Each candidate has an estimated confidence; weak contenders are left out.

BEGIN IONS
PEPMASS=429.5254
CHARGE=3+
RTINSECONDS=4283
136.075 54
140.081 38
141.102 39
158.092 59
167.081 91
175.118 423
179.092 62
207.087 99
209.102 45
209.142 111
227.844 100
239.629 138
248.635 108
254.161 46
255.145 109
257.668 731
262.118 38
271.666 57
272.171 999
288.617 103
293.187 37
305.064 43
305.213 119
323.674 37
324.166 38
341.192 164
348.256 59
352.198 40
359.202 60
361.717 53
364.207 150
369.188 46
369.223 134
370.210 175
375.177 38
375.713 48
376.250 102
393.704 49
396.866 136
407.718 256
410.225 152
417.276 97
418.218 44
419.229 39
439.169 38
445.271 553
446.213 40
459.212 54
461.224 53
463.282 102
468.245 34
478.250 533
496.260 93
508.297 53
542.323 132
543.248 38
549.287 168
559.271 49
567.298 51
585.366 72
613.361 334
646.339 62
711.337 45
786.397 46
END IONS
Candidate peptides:
- [+304.2071]-AS[+79.9663]PAHS[+79.9663]PR (near certain, 99%)
Modified residues: a TMTpro tag on the N-terminus, phosphorylation on S2 and phosphorylation on S6 | Calculated mass: 1285.5542 Da | Precursor error: +0.1 ppm | Protein's organism: Homo sapiens | Order not fixed by the main ion series: P3-A4
Ions assigned: y1 +R at 175.118 | y2 +P at 272.171 | y3 +S[+79.9663] at 439.169 | y4++ +H at 288.617 | b1 +[+304.2071]-A at 376.250 | b2 +S[+79.9663] at 543.248 | b4 +PA at 711.337 | y1-NH3 at 158.092 | y2-H2O at 254.161 | y2-NH3 at 255.145 | y3-H3PO4 at 341.192 | y4-H3PO4 at 478.250 | y4-H3PO4++ at 239.629 | y5-H3PO4 at 549.287 | y6-H3PO4 at 646.339 | y6-H3PO4++ at 323.674 | b2-H3PO4 at 445.271 | b3-H3PO4 at 542.323 | b4-H3PO4 at 613.361 | b5-H3PO4++ at 375.713 | b6-H3PO4++ at 459.212 | a1 at 348.256 | parent-H3PO4+++ at 396.866 | int(AH) at 209.102 | int(HS[+79.9663]) at 305.064 | whole tag at 305.213

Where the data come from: organism=Homo sapiens. Experimental condition: method: TMTpro 18-plex, Orbitrap HCD MS2. The peptides come from proteins digested with trypsin. Fragmentation was done with HCD.